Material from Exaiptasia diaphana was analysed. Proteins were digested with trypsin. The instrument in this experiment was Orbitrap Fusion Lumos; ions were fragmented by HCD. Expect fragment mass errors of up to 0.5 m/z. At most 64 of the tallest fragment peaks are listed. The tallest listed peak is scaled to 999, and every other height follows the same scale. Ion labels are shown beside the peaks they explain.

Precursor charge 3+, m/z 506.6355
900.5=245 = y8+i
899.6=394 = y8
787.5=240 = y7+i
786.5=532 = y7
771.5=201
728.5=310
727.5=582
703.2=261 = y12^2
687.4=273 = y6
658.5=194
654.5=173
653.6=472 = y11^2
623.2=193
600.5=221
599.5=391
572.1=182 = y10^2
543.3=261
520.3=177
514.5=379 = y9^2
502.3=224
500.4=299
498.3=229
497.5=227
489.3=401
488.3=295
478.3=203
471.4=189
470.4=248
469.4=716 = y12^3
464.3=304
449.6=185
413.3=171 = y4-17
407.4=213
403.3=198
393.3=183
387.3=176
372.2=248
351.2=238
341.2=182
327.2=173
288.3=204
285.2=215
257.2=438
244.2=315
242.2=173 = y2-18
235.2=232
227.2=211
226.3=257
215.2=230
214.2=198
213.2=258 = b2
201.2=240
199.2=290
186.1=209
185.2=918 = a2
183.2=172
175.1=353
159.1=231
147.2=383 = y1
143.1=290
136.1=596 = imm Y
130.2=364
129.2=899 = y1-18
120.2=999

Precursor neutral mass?
First m/z − 1.00728, then × 3: 1516.885 Da.

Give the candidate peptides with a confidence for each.
LVYDKLVEQGLIK
Conf.: confident, 99%
Lower-ranked matches: nothing close

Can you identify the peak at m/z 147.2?
At m/z 147.2 the ion is y1, which denotes the last residue (K), charge 1+.

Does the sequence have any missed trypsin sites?
1, after K5.

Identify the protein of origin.
Ketimine reductase mu-crystallin (A0A913XRH8), residues 303 to 315.

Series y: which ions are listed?
y1, y6, y7, y8, y9, y10, y11 and y12.